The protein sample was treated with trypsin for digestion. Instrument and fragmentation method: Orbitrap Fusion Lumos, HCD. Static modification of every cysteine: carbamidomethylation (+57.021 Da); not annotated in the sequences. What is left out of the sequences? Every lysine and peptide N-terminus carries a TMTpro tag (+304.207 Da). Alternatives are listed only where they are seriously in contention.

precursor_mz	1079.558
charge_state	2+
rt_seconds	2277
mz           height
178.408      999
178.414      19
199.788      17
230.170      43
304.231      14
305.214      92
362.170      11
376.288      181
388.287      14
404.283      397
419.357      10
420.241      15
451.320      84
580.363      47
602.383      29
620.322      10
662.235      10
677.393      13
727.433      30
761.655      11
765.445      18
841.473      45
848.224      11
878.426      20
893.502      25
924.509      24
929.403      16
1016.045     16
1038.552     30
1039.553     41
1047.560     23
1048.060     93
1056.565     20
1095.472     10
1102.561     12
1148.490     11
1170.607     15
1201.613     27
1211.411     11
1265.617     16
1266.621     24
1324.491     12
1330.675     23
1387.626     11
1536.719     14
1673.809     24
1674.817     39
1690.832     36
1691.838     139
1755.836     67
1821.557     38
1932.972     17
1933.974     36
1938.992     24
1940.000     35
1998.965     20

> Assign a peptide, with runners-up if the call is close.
{"VPTYQYNM(+15.99)NFEK": "99%"}

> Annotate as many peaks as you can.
{"intact tag": 305.214, "int. PTY": 362.170, "a1": 376.288, "b1": 404.283, "y1": 451.320, "y2": 580.363, "b3": 602.383, "y3": 727.433, "b4": 765.445, "y4": 841.473, "b5": 893.502, "y5-CH4SO": 924.509, "b6-H2O": 1038.552, "prec-CH4SO++": 1047.560, "b6": 1056.565, "y6": 1102.561, "b7": 1170.607, "y7-CH4SO": 1201.613, "y7": 1265.617, "y7 M+1": 1266.621, "y11-CH4SO": 1690.832}

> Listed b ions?
b1, b3, b4, b5, b6 and b7.

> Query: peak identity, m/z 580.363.
Peak at m/z 580.363, assigned y2: the last 2 residues (EK), charge 1+.